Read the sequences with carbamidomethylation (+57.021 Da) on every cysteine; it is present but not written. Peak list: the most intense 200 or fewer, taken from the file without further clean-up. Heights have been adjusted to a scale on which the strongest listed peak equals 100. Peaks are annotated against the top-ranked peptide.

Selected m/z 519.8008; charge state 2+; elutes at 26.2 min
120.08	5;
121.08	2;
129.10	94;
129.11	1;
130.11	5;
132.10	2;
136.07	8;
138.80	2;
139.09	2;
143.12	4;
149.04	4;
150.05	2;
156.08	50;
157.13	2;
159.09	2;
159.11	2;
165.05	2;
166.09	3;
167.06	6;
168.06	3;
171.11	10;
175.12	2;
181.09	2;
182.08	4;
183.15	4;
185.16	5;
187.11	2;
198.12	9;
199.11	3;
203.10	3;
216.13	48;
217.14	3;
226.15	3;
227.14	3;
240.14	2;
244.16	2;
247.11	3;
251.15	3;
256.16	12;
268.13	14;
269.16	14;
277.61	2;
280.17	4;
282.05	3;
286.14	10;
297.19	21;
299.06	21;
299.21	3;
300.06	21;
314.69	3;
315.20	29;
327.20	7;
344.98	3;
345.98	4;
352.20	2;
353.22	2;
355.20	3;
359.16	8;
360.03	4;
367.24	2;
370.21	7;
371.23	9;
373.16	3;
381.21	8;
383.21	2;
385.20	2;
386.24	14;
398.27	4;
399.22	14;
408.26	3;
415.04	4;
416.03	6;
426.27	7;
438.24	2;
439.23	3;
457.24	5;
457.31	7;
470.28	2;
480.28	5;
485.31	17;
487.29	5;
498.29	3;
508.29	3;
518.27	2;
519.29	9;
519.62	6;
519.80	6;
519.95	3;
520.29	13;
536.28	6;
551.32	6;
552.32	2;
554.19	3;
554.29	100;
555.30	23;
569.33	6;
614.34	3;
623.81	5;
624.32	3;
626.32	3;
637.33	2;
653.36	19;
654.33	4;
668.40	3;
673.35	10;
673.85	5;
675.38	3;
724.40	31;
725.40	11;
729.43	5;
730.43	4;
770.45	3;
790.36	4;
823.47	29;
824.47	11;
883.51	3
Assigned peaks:
  156.08 y(1) +H
  269.16 y(2) +I
  370.21 y(3) +T
  457.24 y(4) +S
  554.29 y(5) +P
  653.36 y(6) +V
  724.40 y(7) +A
  823.47 y(8) +V
  216.13 b(2) +SK
  315.20 b(3) +V
  386.24 b(4) +A
  485.31 b(5) +V
  251.15 y(2)-H2O
  352.20 y(3)-H2O
  439.23 y(4)-H2O
  536.28 y(5)-H2O
  198.12 b(2)-H2O
  199.11 b(2)-NH3
  297.19 b(3)-H2O
  457.31 a(5)
  519.80 parent 2+
  143.12 int. VA-CO
  171.11 int. VA
  268.13 int. PST-H2O
  286.14 int. PST
  299.21 int. KVA
  355.20 int. AVPS
  367.24 int. VAVP
  398.27 int. KVAV
  399.22 int. PSTI
  217.14 b(2) M+1
  555.30 y(5) M+1
  725.40 y(7) M+1
  824.47 y(8) M+1
Candidate sequences: {"SKVAVPSTIH": "99%"}
Chemical formula: C46H79N13O14
Monoisotopic mass: 1037.5869 Da
Precursor error: +0.1 ppm
Intensity explained: 54%
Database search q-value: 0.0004
Protein: Aconitate hydratase, mitochondrial (ACO2, Q99798)
Species: Homo sapiens

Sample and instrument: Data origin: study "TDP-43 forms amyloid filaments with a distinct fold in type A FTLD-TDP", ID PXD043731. The sample originates from Homo sapiens. For digestion, chymotrypsin was used. Mass spectrometer: Orbitrap Eclipse. Fragmentation method: HCD.